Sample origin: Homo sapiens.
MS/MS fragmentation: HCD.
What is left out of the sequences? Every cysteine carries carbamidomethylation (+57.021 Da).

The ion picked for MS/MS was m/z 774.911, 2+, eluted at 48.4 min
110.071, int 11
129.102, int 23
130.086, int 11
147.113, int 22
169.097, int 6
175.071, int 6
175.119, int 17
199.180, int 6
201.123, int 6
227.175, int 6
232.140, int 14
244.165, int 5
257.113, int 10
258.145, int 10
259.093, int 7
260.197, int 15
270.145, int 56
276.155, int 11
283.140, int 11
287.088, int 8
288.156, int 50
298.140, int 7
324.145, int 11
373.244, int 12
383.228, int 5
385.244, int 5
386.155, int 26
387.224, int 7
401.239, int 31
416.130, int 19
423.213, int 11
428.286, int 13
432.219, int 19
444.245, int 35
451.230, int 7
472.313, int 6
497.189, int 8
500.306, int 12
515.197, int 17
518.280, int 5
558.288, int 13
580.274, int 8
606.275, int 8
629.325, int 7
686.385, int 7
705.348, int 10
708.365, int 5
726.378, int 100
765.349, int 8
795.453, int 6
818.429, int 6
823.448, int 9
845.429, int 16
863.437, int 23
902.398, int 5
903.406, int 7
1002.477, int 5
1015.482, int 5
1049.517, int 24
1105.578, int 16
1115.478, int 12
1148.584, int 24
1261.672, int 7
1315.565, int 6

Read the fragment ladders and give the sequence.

For the precursor at m/z 774.911 in charge state 2+, the neutral mass is 1547.807 Da.

y ions read from the C-terminal end; the starting point is water plus a proton (19.018):
y1 147.113: +128.095 = K
y2 276.155: +129.042 = E
y4 444.245: +168.090 = a gap that may be A + P (this step gives no order)
y5 558.288: +114.043 = N
y6 629.325: +71.037 = A
y7 726.378: +97.053 = P
y8 863.437: +137.059 = H
y9 1049.517: +186.080 = W
y10 1148.584: +99.067 = V
y11 1261.672: +113.088 = L/I
Gap from the last y ion to MH+: 287.14 = a gap that may be M + R, or T + W (this step gives no order)

b ladder from the N-terminus, baseline proton = 1.007:
b2 175.071: +174.064 = possibly S + S
b3 288.156: +113.085 = L/I
b4 401.239: +113.083 = L/I
b5 500.306: +99.067 = V
b6 686.385: +186.079 = W
b7 823.448: +137.063 = H
b? 1105.578: +282.130 = residues left unassigned

Putting the steps together: <gap 174.064>LLVWHPAN<gap 168.090>EK. This is not a full sequence. I and L are not distinguished.

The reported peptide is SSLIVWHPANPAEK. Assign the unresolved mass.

174.064 Da is SS, whose residues add up to 174.064.
168.090 Da is PA, whose residues add up to 168.090.
The peptide's calculated mass is 1547.810 Da.

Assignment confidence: 99%
Fragment ions: 147.113: y1 +K, 276.155: y2 +E, 444.245: y4 +PA, 558.288: y5 +N, 629.325: y6 +A, 726.378: y7 +P, 863.437: y8 +H, 432.219: y8^2, 1049.517: y9 +W, 1148.584: y10 +V, 1261.672: y11 +I, 175.071: b2 +SS, 288.156: b3 +L, 401.239: b4 +I, 500.306: b5 +V, 686.385: b6 +W, 823.448: b7 +H, 1105.578: b10 +PAN, 129.102: y1-H2O, 130.086: y1-NH3, 258.145: y2-H2O, 708.365: y7-H2O, 845.429: y8-H2O, 423.213: y8-H2O^2, 270.145: b3-H2O, 383.228: b4-H2O, 373.244: a4, 472.313: a5, 795.453: a7, 169.097: int PA, 199.180: int LI-CO, 201.123: int SL, 227.175: int LI, 283.140: int PAN, 298.140: int PAE, 324.145: int WH, 451.230: int PANPA, 580.274: int PANPAE, 110.071: Imm-H